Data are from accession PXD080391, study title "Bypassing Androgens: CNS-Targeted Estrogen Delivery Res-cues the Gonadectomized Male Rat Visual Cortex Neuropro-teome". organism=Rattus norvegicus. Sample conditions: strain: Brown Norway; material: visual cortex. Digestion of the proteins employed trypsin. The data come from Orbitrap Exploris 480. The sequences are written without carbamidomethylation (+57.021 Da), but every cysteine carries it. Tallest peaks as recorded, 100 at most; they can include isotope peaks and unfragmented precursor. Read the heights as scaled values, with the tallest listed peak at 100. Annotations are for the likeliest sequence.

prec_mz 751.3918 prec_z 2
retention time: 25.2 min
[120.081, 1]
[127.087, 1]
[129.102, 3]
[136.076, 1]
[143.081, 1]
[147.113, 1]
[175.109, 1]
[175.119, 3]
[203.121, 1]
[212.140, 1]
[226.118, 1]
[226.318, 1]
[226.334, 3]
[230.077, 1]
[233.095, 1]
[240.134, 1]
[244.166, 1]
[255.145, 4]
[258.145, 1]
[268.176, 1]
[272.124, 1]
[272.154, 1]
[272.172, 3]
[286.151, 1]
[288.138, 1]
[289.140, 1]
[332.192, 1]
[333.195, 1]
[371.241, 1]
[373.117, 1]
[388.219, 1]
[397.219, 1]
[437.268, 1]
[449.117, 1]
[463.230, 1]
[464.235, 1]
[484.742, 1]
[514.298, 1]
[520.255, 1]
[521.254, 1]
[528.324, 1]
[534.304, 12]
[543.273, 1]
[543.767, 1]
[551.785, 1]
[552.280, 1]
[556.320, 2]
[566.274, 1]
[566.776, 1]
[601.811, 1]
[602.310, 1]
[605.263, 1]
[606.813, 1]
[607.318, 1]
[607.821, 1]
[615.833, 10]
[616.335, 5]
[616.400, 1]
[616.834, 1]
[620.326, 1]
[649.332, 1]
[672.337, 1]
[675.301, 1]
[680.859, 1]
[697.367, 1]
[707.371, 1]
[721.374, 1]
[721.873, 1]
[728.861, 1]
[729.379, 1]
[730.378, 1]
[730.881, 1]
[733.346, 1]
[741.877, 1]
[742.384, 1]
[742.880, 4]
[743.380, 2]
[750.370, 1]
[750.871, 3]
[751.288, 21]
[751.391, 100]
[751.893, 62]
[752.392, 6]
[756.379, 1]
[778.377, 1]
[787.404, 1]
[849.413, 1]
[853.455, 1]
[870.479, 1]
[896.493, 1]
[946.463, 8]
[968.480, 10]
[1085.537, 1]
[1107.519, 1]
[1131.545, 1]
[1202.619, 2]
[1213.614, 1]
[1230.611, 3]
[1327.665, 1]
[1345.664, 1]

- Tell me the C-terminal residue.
  It is arginine (R).

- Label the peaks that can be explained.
  751.391: parent++; 751.893: parent++ M+1; 534.304: y4; 968.480: b9; 615.833: y10++; 946.463: y8; 752.392: parent++ M+2; 616.335: y10++ M+1; 255.145: y2-NH3; 742.880: parent-NH3++; 175.119: y1; 1230.611: b11; 272.172: y2; 556.320: b5; 1202.619: a11; 743.380: parent-NH3++ M+1; 649.332: y5; 1131.545: b10; 853.455: b8; 742.384: parent-H2O++; 240.134: internal EK-H2O; 1085.537: y9-NH3; 566.274: b10++; 143.081: b2; 1327.665: b12; 607.318: y10-NH3++; 551.785: y9++; 258.145: internal EK; 371.241: y3; 616.834: y10++ M+2; 484.742: b9++; 136.076: immonium Y; 528.324: a5; 607.821: y10-NH3++ M+1; 566.776: b10++ M+1; 543.273: y9-NH3++; 778.377: y6; 849.413: y7; 272.124: b3; 675.301: internal PAEDYV

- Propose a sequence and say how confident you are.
  AAEKRPAEDYVPR (firm)

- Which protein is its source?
  Transcription elongation factor A like 5 (Tceal5, M0RDJ7), residues 130 to 142; the same sequence is also encoded elsewhere (other genes: 1).